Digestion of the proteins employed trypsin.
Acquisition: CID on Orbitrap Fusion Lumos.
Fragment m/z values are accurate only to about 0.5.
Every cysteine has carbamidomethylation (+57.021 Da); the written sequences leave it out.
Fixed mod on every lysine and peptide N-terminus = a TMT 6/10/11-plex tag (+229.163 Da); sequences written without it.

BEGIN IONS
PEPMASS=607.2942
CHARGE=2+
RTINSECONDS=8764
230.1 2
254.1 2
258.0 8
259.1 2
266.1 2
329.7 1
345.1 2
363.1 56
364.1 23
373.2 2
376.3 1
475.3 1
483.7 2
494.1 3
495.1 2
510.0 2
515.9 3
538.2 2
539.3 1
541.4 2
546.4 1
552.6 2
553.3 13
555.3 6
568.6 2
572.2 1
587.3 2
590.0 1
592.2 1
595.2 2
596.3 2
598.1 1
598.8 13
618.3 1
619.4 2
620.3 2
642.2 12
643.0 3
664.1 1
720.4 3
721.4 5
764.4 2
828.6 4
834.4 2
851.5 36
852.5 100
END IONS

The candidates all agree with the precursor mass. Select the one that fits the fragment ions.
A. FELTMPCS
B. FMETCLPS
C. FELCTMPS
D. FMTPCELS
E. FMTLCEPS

The answer is A.

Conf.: high, 95%
Annotation:
mz,ion
266.1,y_2
345.1,y_3-H2O
363.1,y_3
494.1,y_4
720.4,b_4
851.5,b_5